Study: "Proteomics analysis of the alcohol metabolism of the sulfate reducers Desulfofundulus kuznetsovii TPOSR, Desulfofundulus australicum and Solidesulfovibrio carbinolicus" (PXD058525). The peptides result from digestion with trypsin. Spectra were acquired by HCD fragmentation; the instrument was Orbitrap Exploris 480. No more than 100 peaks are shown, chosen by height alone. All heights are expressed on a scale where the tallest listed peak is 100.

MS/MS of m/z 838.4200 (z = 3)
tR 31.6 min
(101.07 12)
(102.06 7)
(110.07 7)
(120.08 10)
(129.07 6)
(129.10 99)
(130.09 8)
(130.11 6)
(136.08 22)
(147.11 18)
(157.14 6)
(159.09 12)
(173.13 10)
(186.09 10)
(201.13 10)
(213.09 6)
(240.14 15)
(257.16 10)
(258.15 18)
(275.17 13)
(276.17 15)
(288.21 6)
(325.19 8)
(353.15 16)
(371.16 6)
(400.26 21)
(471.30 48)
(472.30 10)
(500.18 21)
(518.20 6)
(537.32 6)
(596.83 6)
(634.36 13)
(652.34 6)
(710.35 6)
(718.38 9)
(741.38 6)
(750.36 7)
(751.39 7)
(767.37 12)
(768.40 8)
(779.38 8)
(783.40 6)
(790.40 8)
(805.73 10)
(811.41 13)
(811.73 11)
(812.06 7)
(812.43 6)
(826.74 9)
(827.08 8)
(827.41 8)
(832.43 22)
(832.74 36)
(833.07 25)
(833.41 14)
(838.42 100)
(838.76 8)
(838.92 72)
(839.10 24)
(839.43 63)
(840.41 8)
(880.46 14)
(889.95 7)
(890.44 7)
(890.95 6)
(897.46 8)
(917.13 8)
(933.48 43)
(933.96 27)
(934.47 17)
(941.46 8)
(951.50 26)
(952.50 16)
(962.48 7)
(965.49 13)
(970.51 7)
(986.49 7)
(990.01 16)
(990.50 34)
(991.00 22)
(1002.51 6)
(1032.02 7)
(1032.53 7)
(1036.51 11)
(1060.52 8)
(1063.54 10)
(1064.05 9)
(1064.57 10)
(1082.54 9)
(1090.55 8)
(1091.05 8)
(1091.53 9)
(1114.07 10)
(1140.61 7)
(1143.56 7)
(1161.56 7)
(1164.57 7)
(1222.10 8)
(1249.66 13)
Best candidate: QGTTM[Oxidation]LSVDEWGMKDLAYPVQK (0.90)
Modifications: oxidation on M5 | Molecular formula: C110H173N27O36S2 | Theoretical neutral mass: 2512.1978 Da | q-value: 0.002 | Precursor neutral mass: 2512.238 Da | Order not shown by the fragments: Q1-G2, D9-E10, M13-A17, P19-V20
Matched peaks: parent^3 = 838.42; y1-H2O = 129.10; y4 = 471.30; y16^2 = 933.48; parent-NH3^3 = 832.74; y17^2 M+1 = 990.50; y17^2 M+2 = 991.00; imm. Y = 136.08; y2-NH3 = 258.15; y1 = 147.11; y17^2 = 990.01; y5 = 634.36; y2 = 275.17; y11 = 1249.66; imm. W = 159.09; a1 = 101.07; y18^2 = 1063.54; y2-H2O = 257.16; y4 M+1 = 472.30; b2 = 186.09; y18^2 M+1 = 1064.05; y12^2 = 718.38; parent^3 M+1 = 838.76; internal PVQ = 325.19; y14^2 = 840.41; y1-NH3 = 130.09; y20^2 = 1164.57; y15^2 = 889.95; imm. E = 102.06; b5-NH3 = 518.20; b4-NH3 = 371.16; y1-H2O M+1 = 130.11; y10^2 = 596.83